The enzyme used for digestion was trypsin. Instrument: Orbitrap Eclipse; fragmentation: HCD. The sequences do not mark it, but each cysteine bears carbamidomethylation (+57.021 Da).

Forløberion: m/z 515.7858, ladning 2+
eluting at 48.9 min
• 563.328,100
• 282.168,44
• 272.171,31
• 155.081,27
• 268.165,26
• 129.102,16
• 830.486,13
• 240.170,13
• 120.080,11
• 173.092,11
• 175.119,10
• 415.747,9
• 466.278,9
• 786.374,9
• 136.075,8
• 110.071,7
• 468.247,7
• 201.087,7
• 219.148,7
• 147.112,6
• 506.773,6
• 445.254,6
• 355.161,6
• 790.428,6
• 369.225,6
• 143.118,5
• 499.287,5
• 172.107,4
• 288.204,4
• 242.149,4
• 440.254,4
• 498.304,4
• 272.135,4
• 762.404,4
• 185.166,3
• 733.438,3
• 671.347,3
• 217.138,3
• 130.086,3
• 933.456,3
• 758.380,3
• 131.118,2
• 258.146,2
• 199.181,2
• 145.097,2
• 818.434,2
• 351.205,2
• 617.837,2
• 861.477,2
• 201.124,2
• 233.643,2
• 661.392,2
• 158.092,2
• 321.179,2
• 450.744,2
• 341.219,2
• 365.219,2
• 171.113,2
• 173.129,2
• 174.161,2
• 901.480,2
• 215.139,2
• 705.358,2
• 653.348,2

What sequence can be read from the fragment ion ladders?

Converting the precursor at m/z 515.7858 (2+) to neutral mass gives 1029.557 Da.

y series | from C-terminus | start H2O + H+ (19.018):
y1 175.119: +156.101 = R
y2 272.171: +97.052 = P
y3 369.225: +97.054 = P
y4 466.278: +97.053 = P
y5 563.328: +97.050 = P
y7 733.438: +170.110 = possibly A + V, or G + L/I (order not shown)
y8 830.486: +97.048 = P
Delta mass, final y ion to intact peptide (MH+): 200.08 = possibly A + E (order not shown)

b ions read from the N-terminal end; the starting point is a proton (1.007):
b2 201.087: +200.080 = possibly A + E (order not shown)
b4 355.161: +154.074 = possibly G + P (order not shown)
b5 468.247: +113.086 = L/I

Between the cleavages of b 355.161 and y 733.438, by the precursor mass: 57.03 = G

Sequence with mass gaps: (200.080 Da)PGLPPPPR. Mass does not tell L from I, so L stands for either.

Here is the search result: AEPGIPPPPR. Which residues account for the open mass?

AE weighs 200.080, for the gap of 200.080.
Its calculated mass is 1029.561 Da, and the precursor gives 1029.557.

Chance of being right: 0.99
Assigned peaks:
mz,ion
175.119,y1
272.171,y2
369.225,y3
466.278,y4
563.328,y5
282.168,y5^2
733.438,y7
830.486,y8
415.747,y8^2
201.087,b2
355.161,b4
468.247,b5
158.092,y1-NH3
173.092,a2
143.118,int. GI-CO
155.081,int. PG
171.113,int. GI
268.165,int. PGI
365.219,int. PGIP